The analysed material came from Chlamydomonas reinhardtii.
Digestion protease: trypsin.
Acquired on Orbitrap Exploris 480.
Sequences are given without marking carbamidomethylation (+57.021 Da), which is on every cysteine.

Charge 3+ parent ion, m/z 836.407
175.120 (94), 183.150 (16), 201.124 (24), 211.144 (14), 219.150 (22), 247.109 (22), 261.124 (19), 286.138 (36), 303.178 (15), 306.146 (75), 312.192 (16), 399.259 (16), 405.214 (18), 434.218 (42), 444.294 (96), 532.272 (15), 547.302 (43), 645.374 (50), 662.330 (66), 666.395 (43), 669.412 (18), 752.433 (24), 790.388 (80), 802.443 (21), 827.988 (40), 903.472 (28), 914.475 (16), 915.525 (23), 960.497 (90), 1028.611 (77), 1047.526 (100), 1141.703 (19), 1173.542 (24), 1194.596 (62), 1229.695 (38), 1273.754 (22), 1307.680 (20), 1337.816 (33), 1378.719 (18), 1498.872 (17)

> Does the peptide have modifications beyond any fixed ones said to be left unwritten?
No reportable modification.

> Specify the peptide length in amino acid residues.
Residue count: 22.

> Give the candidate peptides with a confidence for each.
SAFVYETTTEALFSGLQDIMQR
Certainty: secure

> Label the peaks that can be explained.
y1 175.120; y2 303.178; b3 306.146; b4 405.214; y3 434.218; y4 547.302; y5 662.330; y6 790.388; y7 903.472; y8 960.497; y9 1047.526; y10 1194.596; y11 1307.680; y12 1378.719

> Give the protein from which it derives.
Methyltransferase type 11 domain-containing protein (CHLRE_06g286300v5, A0A2K3DQ47), residues 321 to 342.

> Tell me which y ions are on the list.
y1, y2, y3, y4, y5, y6, y7, y8, y9, y10, y11 and y12.

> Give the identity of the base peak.
The peak at m/z 1047.526 is y9: the last 9 residues (SGLQDIMQR), charge 1+.

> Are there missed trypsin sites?
There are none.